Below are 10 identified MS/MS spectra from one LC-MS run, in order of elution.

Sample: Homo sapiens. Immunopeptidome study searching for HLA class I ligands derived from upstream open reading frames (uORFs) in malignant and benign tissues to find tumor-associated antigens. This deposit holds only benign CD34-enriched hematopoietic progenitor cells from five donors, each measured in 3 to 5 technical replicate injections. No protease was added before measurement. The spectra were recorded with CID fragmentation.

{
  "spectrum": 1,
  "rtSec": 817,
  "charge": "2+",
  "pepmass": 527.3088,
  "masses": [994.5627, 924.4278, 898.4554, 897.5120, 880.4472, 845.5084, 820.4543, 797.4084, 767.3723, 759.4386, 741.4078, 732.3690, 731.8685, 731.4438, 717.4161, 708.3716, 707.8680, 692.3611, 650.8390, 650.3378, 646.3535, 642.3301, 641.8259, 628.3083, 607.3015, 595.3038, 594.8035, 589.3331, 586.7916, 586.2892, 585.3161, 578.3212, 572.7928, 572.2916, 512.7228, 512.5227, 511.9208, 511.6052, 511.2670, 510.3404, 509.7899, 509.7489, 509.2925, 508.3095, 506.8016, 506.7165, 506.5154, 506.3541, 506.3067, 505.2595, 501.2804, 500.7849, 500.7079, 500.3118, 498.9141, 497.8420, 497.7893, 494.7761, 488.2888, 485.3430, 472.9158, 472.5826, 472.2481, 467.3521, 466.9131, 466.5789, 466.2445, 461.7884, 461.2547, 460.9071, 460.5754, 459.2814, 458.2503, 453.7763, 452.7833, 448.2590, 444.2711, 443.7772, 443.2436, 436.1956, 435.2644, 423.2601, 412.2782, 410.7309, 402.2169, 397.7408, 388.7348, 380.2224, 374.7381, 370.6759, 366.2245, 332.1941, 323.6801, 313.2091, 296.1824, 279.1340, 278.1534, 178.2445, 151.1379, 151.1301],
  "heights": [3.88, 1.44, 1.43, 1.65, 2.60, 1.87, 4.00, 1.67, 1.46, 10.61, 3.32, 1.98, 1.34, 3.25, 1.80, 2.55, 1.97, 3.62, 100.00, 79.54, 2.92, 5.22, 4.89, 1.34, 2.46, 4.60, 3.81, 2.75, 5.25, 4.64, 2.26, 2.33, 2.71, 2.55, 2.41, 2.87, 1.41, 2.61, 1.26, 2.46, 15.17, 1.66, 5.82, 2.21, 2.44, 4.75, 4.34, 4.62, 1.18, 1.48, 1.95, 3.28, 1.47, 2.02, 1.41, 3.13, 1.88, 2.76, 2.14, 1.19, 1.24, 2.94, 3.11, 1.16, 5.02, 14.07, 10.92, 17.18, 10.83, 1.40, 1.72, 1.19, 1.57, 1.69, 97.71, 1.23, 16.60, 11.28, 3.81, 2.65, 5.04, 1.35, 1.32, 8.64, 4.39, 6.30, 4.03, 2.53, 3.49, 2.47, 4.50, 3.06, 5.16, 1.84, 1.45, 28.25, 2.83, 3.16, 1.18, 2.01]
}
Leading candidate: RRVGHGIKM
P(correct): 99%
Precursor error: +0.5 ppm; Share of listed intensity explained: 26%; Backbone bonds with an ion: 8 of 8; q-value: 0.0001; From protein: Lethal(3)malignant brain tumor-like protein 2 (L3MBTL2, Q969R5); Residues: 382-390; Protein's organism: Homo sapiens
Peak labels:
mz,ion
278.1534,y2
296.1824,b2-NH3
313.2091,b2
323.6801,b6-NH3^2+
332.1941,b6^2+
380.2224,b7-NH3^2+
388.7348,b7^2+
412.2782,b3
443.7772,b8-H2O^2+
444.2711,b8-NH3^2+
448.2590,y4
452.7833,b8^2+
585.3161,y5
589.3331,b5-NH3
646.3535,b6-NH3
741.4078,y7
759.4386,b7-NH3
897.5120,y8

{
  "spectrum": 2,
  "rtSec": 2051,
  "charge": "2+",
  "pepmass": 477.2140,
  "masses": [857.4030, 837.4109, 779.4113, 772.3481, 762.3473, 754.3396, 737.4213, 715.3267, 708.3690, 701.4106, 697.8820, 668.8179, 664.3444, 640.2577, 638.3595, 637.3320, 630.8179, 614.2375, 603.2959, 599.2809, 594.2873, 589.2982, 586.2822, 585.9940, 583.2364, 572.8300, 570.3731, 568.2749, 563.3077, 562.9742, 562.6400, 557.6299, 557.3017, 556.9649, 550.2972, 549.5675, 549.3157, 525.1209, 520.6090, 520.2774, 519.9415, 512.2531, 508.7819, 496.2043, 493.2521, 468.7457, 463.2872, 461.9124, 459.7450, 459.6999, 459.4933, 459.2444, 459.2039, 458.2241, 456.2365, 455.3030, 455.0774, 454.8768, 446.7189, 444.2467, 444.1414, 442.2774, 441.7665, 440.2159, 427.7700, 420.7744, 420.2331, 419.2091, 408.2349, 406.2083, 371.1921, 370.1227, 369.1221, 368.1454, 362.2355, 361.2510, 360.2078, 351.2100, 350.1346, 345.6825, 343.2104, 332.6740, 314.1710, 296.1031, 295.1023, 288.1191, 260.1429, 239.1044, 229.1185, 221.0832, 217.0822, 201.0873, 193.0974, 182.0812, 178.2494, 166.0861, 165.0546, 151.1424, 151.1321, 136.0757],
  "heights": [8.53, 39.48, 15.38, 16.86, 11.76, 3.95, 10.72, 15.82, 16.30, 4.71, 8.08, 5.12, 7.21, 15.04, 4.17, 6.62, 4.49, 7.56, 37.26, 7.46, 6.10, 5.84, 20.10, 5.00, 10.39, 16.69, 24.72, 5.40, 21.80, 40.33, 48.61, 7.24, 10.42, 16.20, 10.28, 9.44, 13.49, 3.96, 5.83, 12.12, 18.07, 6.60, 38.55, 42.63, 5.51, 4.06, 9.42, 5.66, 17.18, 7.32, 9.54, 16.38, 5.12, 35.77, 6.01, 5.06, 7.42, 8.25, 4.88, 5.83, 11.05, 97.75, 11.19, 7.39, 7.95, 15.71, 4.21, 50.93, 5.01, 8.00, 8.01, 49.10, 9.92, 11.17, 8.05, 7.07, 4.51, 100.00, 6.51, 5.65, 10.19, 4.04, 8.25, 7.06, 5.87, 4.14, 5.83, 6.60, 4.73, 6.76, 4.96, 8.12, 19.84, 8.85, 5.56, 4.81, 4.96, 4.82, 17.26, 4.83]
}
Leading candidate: AELGSQEGY
P(correct): 99%
Precursor error: -0.4 ppm; Share of listed intensity explained: 17%; Backbone bonds with an ion: 7 of 8; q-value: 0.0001; From protein: GRB2-related adapter protein 2 (GRAP2, O75791); Residues: 37-45; Protein's organism: Homo sapiens
Peak labels:
mz,ion
136.0757,imm Y
182.0812,y1
201.0873,b2
239.1044,y2
314.1710,b3
350.1346,y3-H2O
368.1454,y3
371.1921,b4
440.2159,b5-H2O
458.2241,b5
496.2043,y4
568.2749,b6-H2O
583.2364,y5
586.2822,b6
640.2577,y6
715.3267,b7
754.3396,b8-H2O
772.3481,b8

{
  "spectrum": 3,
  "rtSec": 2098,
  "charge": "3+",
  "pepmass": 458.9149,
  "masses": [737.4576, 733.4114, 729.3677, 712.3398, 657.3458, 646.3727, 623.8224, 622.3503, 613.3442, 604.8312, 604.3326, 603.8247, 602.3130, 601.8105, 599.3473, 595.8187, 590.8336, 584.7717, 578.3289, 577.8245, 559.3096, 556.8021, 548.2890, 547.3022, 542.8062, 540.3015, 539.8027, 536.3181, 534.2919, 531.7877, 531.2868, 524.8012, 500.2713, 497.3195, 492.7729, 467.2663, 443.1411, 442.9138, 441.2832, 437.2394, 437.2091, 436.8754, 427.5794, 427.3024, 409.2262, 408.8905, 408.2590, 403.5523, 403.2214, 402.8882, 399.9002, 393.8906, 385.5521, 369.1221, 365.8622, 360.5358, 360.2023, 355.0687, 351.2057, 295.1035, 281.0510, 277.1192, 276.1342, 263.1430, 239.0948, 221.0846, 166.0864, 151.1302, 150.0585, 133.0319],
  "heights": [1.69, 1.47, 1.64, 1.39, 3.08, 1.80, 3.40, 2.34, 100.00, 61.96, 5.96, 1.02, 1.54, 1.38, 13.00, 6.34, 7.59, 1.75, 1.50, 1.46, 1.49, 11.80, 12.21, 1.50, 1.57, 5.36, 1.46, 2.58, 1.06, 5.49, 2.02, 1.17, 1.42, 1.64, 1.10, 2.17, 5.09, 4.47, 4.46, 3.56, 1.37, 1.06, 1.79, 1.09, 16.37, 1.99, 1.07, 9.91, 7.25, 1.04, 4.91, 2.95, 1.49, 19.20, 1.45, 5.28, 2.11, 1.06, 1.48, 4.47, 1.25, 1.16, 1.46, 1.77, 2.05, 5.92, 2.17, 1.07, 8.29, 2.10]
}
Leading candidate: KRWEEVRGALM
P(correct): 99%
Precursor error: -0.7 ppm; Share of listed intensity explained: 51%; Backbone bonds with an ion: 6 of 10; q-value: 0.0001; From protein: Thromboxane-A synthase (TBXAS1, P24557); Residues: 130-140; Protein's organism: Homo sapiens
Peak labels:
mz,ion
150.0585,y1
263.1430,y2
492.7729,b7^2+
547.3022,y5
548.2890,b9-NH3^2+
556.8021,b9^2+
604.8312,b10-NH3^2+
613.3442,b10^2+
623.8224,y10^2+
646.3727,y6
712.3398,b5-NH3
729.3677,b5

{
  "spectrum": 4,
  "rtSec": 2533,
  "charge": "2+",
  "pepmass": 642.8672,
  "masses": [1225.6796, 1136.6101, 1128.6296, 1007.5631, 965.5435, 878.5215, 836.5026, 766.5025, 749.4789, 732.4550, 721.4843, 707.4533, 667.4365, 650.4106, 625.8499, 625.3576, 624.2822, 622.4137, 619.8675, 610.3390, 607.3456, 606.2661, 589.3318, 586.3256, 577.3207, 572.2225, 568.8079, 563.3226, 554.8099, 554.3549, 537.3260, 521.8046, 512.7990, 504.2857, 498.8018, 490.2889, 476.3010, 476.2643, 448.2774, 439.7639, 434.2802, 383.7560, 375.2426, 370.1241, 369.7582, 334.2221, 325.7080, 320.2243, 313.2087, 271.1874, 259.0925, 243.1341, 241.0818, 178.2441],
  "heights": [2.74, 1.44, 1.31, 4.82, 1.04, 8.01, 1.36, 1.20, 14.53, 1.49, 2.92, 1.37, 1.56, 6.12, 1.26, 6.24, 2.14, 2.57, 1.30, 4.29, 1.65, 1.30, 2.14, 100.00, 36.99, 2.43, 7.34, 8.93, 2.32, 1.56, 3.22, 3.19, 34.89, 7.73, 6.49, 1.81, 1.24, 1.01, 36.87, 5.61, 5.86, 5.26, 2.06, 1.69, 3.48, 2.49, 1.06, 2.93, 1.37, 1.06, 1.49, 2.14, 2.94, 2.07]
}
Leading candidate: RRIQLVEEEL
P(correct): 99%
Precursor error: +0.1 ppm; Share of listed intensity explained: 52%; Backbone bonds with an ion: 8 of 9; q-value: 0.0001
Peak labels:
mz,ion
241.0818,int(EE-H2O)
243.1341,y2-H2O
259.0925,int(EE)
313.2087,b2
325.7080,b5-NH3^2+
334.2221,b5^2+
375.2426,b6-NH3^2+
383.7560,b6^2+
439.7639,b7-NH3^2+
448.2774,b7^2+
504.2857,b8-NH3^2+
512.7990,b8^2+
537.3260,b4-NH3
554.3549,b4
568.8079,b9-NH3^2+
577.3207,b9^2+
650.4106,b5-NH3
667.4365,b5
749.4789,b6-NH3
766.5025,b6
878.5215,b7-NH3
1007.5631,b8-NH3
1128.6296,y9
1136.6101,b9-NH3

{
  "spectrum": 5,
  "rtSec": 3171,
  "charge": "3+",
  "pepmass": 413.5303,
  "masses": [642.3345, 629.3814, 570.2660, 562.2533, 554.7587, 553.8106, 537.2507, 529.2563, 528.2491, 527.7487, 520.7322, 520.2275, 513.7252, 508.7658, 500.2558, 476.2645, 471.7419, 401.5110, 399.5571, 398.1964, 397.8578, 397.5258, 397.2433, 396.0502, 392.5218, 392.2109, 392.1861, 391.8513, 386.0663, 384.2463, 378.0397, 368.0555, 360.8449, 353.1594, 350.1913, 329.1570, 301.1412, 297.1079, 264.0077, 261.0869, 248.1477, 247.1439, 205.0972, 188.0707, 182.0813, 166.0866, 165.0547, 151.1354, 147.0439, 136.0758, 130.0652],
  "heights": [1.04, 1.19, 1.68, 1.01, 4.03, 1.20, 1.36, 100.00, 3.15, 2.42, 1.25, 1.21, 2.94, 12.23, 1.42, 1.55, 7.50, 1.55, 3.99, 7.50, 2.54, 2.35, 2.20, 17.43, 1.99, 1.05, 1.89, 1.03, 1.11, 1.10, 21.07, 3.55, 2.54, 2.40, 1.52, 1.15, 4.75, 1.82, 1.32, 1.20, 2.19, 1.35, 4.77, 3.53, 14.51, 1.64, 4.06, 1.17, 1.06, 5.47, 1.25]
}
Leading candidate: KRMPWGWDY
P(correct): 90%
Precursor error: -0.9 ppm; Share of listed intensity explained: 49%; Backbone bonds with an ion: 3 of 8; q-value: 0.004; From protein: SWI/SNF-related matrix-associated actin-dependent regulator of chromatin subfamily A-like protein 1 (SMARCAL1, Q9NZC9); Residues: 616-624; Protein's organism: Homo sapiens
Peak labels:
mz,ion
136.0758,imm Y
182.0813,y1
248.1477,b4-H2O^2+
297.1079,y2
350.1913,b5^2+
471.7419,b7^2+
529.2563,b8^2+

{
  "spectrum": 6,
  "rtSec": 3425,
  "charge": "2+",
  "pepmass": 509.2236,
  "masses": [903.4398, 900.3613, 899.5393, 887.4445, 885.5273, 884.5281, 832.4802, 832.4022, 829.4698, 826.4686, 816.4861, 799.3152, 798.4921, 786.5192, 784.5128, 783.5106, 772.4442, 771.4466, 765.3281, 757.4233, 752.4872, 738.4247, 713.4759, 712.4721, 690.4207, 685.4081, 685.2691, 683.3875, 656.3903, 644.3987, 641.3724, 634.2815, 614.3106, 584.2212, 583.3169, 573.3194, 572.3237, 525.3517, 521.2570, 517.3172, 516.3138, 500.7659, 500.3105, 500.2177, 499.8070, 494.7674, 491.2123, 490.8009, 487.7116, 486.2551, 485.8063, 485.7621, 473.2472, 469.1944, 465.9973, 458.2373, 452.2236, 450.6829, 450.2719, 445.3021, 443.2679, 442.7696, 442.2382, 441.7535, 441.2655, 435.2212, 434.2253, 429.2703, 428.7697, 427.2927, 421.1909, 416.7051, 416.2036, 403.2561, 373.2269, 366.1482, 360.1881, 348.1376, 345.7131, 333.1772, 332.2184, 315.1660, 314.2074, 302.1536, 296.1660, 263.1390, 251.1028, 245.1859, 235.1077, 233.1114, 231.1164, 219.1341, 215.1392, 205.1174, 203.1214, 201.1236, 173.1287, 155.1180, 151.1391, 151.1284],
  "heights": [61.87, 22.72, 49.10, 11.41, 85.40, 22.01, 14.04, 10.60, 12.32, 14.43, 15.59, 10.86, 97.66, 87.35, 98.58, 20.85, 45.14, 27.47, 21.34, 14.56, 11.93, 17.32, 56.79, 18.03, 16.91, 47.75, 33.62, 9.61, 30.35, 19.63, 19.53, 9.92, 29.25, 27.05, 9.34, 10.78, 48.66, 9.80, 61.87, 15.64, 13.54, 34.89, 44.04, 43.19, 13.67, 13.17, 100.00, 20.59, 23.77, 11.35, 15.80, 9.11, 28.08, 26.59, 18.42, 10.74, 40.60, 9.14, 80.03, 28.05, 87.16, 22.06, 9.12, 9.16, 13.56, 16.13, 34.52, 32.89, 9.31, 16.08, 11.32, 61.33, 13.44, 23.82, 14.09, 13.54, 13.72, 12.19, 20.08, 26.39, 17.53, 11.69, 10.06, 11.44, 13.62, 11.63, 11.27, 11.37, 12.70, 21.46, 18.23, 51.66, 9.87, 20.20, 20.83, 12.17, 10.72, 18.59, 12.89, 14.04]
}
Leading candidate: FSMMSTNTV
P(correct): 99%
Precursor error: +1.9 ppm; Share of listed intensity explained: 16%; Backbone bonds with an ion: 7 of 8; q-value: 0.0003; From protein: Clathrin interactor 1 (CLINT1, Q14677); Residues: 442-450; Protein's organism: Homo sapiens
Peak labels:
mz,ion
201.1236,y2-H2O
219.1341,y2
235.1077,b2
315.1660,y3-H2O
333.1772,y3
348.1376,b3-H2O
366.1482,b3
434.2253,y4
500.2177,precursor-H2O^2+
521.2570,y5
584.2212,b5
634.2815,y6-H2O
685.2691,b6
765.3281,y7-H2O
799.3152,b7
900.3613,b8

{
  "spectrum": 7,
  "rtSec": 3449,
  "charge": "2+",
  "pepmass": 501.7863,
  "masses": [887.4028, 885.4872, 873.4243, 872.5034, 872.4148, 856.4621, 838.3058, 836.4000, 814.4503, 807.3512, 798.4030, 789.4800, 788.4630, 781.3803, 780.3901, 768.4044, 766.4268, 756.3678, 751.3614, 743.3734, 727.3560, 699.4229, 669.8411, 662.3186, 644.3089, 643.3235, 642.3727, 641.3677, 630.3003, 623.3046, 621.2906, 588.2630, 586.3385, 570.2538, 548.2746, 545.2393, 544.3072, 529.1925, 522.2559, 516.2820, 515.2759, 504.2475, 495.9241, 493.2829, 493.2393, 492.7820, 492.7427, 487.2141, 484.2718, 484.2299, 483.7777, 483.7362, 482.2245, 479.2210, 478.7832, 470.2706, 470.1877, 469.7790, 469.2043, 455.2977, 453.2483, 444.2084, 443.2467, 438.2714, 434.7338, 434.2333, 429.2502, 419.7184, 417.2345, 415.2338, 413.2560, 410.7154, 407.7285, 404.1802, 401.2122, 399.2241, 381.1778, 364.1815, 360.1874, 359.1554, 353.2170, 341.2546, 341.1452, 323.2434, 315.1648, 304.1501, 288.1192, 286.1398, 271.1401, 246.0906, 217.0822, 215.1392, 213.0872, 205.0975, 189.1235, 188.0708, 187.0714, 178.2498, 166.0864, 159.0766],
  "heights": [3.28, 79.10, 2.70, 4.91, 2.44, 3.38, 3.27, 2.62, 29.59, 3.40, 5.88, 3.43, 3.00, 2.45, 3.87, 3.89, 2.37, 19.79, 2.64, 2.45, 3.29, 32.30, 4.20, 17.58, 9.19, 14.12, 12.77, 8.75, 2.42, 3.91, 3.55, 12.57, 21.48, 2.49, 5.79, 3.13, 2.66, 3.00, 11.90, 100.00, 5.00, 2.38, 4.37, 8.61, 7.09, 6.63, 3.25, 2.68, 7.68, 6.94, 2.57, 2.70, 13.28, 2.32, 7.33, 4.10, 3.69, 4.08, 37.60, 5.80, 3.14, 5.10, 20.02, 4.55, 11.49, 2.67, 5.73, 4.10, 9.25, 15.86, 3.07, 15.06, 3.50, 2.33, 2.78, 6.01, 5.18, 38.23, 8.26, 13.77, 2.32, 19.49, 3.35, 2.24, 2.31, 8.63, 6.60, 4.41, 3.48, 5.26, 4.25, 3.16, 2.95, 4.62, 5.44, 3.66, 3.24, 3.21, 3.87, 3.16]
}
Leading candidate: KLVNMLDAV
P(correct): 99%
Precursor error: +0.1 ppm; Share of listed intensity explained: 35%; Backbone bonds with an ion: 6 of 8; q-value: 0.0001; From protein: Caveolae-associated protein 2 (CAVIN2, O95810); Residues: 64-72; Protein's organism: Homo sapiens
Peak labels:
mz,ion
189.1235,y2
286.1398,y3-H2O
304.1501,y3
323.2434,b3-H2O
341.2546,b3
399.2241,y4-H2O
407.7285,b7^2+
417.2345,y4
434.7338,b8-NH3^2+
438.2714,b4-NH3
443.2467,b8^2+
455.2977,b4
492.7820,precursor-H2O^2+
548.2746,y5
586.3385,b5
644.3089,y6-H2O
662.3186,y6
699.4229,b6
743.3734,y7-H2O
814.4503,b7
856.4621,y8-H2O
885.4872,b8

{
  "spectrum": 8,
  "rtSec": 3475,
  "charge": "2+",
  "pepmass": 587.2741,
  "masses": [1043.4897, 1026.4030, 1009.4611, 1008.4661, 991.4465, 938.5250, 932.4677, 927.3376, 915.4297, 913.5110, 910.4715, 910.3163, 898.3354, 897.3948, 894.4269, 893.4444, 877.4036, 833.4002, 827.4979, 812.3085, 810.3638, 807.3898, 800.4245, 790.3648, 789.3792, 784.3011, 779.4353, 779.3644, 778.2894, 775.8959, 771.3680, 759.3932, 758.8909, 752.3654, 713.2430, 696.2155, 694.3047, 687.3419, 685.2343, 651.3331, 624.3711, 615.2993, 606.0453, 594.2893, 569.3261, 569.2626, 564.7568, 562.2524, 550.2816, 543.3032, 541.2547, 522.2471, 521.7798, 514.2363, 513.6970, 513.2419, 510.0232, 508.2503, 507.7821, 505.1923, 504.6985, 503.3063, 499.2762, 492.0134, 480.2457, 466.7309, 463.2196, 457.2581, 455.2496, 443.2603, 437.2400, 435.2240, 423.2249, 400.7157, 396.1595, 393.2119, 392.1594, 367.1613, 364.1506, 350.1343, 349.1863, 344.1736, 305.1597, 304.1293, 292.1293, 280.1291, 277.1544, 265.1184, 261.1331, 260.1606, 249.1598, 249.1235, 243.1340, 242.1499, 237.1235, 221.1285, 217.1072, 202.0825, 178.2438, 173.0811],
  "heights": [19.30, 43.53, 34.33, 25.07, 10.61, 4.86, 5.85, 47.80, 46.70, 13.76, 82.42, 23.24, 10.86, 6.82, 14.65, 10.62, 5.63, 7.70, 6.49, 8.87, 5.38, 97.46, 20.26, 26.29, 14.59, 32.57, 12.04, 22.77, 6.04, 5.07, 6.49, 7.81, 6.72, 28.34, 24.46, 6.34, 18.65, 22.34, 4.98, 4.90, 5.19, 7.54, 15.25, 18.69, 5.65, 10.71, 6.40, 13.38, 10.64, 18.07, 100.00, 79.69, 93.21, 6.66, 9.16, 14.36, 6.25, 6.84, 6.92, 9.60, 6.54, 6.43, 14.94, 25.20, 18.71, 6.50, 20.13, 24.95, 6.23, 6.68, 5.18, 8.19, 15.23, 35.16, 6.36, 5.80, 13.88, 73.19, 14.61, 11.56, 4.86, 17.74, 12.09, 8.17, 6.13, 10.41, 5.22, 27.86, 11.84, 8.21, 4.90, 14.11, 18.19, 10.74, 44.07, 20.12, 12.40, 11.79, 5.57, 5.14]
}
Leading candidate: LYSSENISNF
P(correct): 99%
Precursor error: -1.1 ppm; Share of listed intensity explained: 22%; Backbone bonds with an ion: 7 of 9; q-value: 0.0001; From protein: PDZ and LIM domain protein 1 (PDLIM1, O00151); Residues: 150-159; Protein's organism: Homo sapiens
Peak labels:
mz,ion
249.1598,a2
277.1544,b2
280.1291,y2
350.1343,y3-NH3
367.1613,y3
463.2196,y4-NH3
480.2457,y4
562.2524,b5-H2O
594.2893,y5
694.3047,b6
789.3792,b7-H2O
790.3648,b7-NH3
807.3898,b7
810.3638,y7
894.4269,b8
897.3948,y8
991.4465,b9-NH3
1008.4661,b9
Probable co-eluting peptide: TYMKDLYQL, charge 2, m/z 587.79; its peaks: y2 260.1606, b2 265.1184, b3 396.1595, y3 423.2249, y5 651.3331, b6 752.3654, y6 779.4353, y7 910.4715, b7 915.4297, b8 1043.4897

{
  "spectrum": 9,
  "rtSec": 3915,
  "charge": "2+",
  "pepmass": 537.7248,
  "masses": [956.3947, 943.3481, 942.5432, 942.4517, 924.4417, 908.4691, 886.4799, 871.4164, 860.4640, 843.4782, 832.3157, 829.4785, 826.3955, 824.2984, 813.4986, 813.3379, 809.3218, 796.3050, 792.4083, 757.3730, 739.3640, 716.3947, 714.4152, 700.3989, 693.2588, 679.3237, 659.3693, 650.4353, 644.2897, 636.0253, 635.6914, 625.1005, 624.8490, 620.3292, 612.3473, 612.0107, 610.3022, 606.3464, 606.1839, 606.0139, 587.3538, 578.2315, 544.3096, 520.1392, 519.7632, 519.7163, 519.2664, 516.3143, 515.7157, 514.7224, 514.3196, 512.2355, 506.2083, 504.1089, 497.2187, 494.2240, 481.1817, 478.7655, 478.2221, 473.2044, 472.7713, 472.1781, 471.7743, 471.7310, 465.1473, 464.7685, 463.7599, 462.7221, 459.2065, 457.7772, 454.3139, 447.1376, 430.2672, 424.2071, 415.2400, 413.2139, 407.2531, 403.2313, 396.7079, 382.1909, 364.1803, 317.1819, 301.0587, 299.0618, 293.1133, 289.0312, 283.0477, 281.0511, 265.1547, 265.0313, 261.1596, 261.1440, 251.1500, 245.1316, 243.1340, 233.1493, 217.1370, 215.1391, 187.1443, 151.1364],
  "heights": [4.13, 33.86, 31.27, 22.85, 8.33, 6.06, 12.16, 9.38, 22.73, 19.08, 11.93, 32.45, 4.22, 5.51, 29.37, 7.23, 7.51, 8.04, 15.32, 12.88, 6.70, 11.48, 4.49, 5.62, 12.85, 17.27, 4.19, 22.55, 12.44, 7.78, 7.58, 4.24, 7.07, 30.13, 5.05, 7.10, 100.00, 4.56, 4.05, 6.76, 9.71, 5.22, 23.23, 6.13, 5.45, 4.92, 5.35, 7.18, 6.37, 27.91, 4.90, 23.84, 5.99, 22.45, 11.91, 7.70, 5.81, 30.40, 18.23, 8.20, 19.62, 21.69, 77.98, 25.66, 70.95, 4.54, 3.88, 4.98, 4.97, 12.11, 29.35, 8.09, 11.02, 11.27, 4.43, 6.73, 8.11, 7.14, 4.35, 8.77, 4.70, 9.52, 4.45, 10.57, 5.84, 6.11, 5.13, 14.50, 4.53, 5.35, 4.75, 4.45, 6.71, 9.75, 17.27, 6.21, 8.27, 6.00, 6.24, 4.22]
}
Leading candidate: LHMDSDDEI
P(correct): 90%
Precursor error: +1.4 ppm; Share of listed intensity explained: 11%; Backbone bonds with an ion: 6 of 8; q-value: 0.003; From protein: Centrosome and spindle pole-associated protein 1 (CSPP1, Q1MSJ5); Residues: 962-970; Protein's organism: Homo sapiens
Peak labels:
mz,ion
243.1340,y2-H2O
251.1500,b2
261.1440,y2
364.1803,b3-H2O
382.1909,b3
472.1781,b8^2+
481.1817,y8^2+
497.2187,b4
578.2315,y5
693.2588,y6
824.2984,y7
943.3481,b8

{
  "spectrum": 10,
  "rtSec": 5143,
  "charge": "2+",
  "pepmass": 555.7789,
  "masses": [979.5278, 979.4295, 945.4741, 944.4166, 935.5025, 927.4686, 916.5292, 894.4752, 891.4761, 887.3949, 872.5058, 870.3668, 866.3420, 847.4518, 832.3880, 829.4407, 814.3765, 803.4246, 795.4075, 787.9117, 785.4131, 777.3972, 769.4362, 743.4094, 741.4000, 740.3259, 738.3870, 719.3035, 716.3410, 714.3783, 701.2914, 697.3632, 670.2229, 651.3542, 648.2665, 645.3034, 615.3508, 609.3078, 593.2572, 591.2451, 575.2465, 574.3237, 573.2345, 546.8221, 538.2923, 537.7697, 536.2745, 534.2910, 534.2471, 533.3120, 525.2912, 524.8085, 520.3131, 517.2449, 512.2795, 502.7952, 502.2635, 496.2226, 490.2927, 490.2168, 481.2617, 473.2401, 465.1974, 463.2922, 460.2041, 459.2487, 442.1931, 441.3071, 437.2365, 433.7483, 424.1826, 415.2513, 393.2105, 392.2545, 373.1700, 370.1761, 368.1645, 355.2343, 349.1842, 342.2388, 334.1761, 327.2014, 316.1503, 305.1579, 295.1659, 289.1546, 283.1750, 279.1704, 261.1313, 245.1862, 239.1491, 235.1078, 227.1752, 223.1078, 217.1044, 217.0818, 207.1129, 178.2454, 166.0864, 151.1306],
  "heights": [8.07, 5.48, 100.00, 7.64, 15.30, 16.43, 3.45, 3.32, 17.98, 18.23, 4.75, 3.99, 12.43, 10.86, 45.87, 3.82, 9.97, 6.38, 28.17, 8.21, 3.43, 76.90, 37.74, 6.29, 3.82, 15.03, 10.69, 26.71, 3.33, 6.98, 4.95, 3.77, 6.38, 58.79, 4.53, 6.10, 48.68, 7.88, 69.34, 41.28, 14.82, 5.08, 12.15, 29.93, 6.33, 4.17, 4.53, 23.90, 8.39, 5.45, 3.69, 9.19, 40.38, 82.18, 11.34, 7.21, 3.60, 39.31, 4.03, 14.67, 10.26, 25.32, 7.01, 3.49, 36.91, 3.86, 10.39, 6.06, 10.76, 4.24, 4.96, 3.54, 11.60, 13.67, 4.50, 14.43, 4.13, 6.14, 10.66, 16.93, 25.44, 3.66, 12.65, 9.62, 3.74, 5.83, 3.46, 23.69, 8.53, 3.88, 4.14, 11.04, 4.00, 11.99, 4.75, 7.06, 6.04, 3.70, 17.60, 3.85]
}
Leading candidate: SEVGSMGALLF
P(correct): 99%
Precursor error: +0.5 ppm; Share of listed intensity explained: 42%; Backbone bonds with an ion: 9 of 10; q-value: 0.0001; From protein: Protein transport protein Sec61 subunit alpha isoform 1 (SEC61A1, P61619); Residues: 466-476; Protein's organism: Homo sapiens
Peak labels:
mz,ion
166.0864,y1
217.0818,b2
227.1752,int(LL)
279.1704,y2
316.1503,b3
355.2343,int(GALL)
373.1700,b4
392.2545,y3
442.1931,b5-H2O
460.2041,b5
463.2922,y4
520.3131,y5
573.2345,b6-H2O
591.2451,b6
648.2665,b7
651.3542,y6
701.2914,b8-H2O
719.3035,b8
738.3870,y7
777.3972,y8-H2O
795.4075,y8
814.3765,b9-H2O
832.3880,b9
894.4752,y9
927.4686,b10-H2O
945.4741,b10
Probable co-eluting peptide: AYVPALQMAF, charge 2, m/z 555.79; its peaks: b2 235.1078, b3 334.1761, y3 368.1645, y4 496.2226, b5 502.2635, y5 609.3078, b6 615.3508, b7 743.4094